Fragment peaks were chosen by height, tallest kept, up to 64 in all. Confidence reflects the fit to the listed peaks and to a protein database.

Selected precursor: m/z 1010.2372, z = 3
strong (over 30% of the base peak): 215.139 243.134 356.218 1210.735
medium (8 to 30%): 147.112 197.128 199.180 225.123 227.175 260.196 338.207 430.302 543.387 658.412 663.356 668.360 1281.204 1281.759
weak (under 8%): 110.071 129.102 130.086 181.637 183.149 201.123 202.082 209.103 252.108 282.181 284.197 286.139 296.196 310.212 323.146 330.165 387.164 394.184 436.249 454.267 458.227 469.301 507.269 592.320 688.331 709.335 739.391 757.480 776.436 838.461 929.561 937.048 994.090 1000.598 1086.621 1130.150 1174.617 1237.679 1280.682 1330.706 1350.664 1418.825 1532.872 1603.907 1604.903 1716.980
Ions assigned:
110.071,Imm-H
129.102,y1-18
130.086,y1-17
147.112,y1
199.180,int(II-28)
201.123,int(LS)
202.082,int(NS)
209.103,int(HA)
215.139,a2
225.123,b2-18
227.175,int(II)
243.134,b2
252.108,int(NH)
260.196,y2
282.181,int(API)
284.197,int(VLA)
286.139,int(AVD)
323.146,int(ANH)
338.207,b3-18
356.218,b3
387.164,int(NSGQ)
394.184,int(ANHA)
430.302,y4
454.267,int(PIATA)
469.301,b4
543.387,y5
658.412,y6
757.480,y7
929.561,y9
937.048,y19(2+)
1000.598,y10
1210.735,y12
1281.759,y13
1418.825,y14
1532.872,y15
1603.907,y16
1604.903,y16+i
1716.980,y17
Leading candidate: EIILSTNSGQIGVLANHAPIATAVDIGILK
Confidence in the match: firm
Competing matches: n/a
Mods: none | Elemental formula: C135H230N36O42 | Calculated mass: 3027.6968 Da | Mass error: -2.3 ppm | Intensity explained: 79% | Bonds covered: 18 of 29 | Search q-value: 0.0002 | From protein: ATP synthase epsilon chain, chloroplastic (atpE, P09468) | Protein's organism: Arabidopsis thaliana | Stretches of unproven order: E1-I2, S5-I11, G12-V13, P19-I20, T22-A23, G27-I28

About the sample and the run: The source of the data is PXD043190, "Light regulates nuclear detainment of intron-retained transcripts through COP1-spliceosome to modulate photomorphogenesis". The biological source of the sample is Arabidopsis thaliana. Sample conditions: genotype: DCS3 overexpression (HA tag); treatment: immunoprecipitation bait DCS3 (HA tag). Proteolytic enzyme: trypsin. These are HCD spectra acquired on Orbitrap Fusion.